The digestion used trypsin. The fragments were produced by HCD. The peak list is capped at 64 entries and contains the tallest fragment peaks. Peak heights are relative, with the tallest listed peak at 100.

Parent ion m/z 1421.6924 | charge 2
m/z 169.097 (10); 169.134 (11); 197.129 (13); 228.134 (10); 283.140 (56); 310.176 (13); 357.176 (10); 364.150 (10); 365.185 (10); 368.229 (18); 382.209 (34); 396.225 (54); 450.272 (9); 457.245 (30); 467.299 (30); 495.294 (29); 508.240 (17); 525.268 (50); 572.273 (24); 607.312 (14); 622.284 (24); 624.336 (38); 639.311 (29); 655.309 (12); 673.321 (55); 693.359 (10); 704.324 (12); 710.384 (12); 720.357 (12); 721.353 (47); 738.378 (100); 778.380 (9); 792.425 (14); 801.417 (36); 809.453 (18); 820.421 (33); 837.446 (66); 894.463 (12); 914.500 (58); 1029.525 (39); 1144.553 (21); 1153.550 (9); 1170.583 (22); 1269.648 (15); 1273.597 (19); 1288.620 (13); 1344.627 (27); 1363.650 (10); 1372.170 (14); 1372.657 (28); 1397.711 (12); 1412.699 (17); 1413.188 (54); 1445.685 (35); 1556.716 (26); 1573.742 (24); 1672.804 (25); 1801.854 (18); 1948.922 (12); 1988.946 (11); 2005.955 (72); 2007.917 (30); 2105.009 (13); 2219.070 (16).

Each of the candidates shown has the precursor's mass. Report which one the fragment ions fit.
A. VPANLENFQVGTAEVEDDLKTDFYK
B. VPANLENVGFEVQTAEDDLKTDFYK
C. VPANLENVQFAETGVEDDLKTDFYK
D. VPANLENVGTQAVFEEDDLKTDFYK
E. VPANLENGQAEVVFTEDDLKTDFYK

(B)

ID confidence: firm
Fragment annotation: y2 = 310.176, y3 = 457.245, y4 = 572.273, y5 = 673.321, y6 = 801.417, y7 = 914.500, y8 = 1029.525, y9 = 1144.553, y10 = 1273.597, y11 = 1344.627, y12 = 1445.685, y13 = 1573.742, y14 = 1672.804, y15 = 1801.854, y16 = 1948.922, y17 = 2005.955, y18 = 2105.009, y19 = 2219.070, y24^2 = 1372.170, b2 = 197.129, b4 = 382.209, b5 = 495.294, b6 = 624.336, b7 = 738.378, b8 = 837.446, b9 = 894.463, b11 = 1170.583, b12 = 1269.648, b13 = 1397.711, y5-18 = 655.309, y13-17 = 1556.716, y24-17^2 = 1363.650, b4-17 = 365.185, b6-17 = 607.312, b7-17 = 721.353, b8-17 = 820.421, b11-17 = 1153.550, a2 = 169.134, a5 = 467.299, a7 = 710.384, a8 = 809.453, precursor-18^2 = 1412.699, precursor-17^2 = 1413.188, internal PA = 169.097, internal NL = 228.134, internal PAN = 283.140, internal NLE = 357.176, internal TDF = 364.150, internal PANL = 396.225, internal PANLE = 525.268, internal PANLEN = 639.311